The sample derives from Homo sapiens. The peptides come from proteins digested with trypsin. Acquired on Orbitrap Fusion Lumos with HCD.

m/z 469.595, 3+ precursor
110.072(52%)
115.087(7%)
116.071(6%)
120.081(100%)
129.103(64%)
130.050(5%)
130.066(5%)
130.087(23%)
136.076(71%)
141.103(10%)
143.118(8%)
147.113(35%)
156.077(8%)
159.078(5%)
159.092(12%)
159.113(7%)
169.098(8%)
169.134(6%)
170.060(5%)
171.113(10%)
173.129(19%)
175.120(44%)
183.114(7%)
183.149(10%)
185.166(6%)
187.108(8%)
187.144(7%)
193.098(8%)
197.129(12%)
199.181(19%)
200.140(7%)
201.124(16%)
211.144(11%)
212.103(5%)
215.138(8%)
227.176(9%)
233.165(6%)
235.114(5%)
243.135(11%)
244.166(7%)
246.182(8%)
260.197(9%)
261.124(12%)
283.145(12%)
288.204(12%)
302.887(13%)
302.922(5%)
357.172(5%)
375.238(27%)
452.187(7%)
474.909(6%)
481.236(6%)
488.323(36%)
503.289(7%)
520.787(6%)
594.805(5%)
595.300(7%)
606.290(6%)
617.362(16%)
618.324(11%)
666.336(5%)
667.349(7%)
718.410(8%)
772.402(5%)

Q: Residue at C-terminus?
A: Arginine, symbol R.

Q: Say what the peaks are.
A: 175.12 -> y1 +R; 288.20 -> y2 +I; 375.24 -> y3 +S; 488.32 -> y4 +L; 617.36 -> y5 +E; 718.41 -> y6 +T; 618.32 -> b5; 772.40 -> b7-H2O; 120.08 -> Imm-F

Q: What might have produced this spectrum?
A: KFNLDATELSIR [99%]

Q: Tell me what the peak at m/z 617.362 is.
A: The m/z 617.362 peak is y5, meaning the last 5 residues (ELSIR), charge 1+.

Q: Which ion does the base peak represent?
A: The annotation at m/z 120.081 is Imm-F, which stands for the immonium ion of phenylalanine.